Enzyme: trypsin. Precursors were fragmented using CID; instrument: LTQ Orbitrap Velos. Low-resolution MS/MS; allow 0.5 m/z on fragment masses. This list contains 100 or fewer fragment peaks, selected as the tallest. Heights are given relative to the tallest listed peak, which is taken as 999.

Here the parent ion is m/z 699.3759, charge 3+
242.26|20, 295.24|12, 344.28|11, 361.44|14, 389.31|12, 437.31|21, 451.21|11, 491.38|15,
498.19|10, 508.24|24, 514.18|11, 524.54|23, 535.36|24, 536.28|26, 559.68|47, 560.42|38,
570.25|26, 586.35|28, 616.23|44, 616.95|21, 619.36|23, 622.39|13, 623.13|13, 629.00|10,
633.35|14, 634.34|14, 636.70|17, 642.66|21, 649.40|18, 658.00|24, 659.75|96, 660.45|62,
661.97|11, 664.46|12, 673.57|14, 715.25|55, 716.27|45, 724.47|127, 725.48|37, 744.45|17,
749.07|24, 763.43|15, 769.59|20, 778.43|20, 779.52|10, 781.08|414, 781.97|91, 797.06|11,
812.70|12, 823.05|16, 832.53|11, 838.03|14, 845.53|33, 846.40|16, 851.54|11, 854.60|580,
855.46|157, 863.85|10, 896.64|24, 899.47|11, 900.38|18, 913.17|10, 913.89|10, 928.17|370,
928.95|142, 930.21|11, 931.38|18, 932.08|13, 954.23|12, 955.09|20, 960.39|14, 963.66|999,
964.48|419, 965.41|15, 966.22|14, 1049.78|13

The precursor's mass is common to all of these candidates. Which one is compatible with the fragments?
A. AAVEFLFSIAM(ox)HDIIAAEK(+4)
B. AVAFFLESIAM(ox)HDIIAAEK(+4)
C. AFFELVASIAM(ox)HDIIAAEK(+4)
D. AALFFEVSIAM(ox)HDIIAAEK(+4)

Option: B; peptide: AVAFFLESIAM(ox)HDIIAAEK(+4). A count of matched b and y ions gives 16 for A, 20 for B, 14 for C and 13 for D.

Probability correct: 99%
Marked peaks: 242.26 is b3, 524.54 is y9++, 535.36 is y5, 536.28 is b5, 559.68 is y10++, 616.23 is y11++, 659.75 is y12++, 724.47 is y13++, 781.08 is y14++, 845.53 is y15-H2O++, 854.60 is y15++, 928.17 is y16++, 963.66 is y17++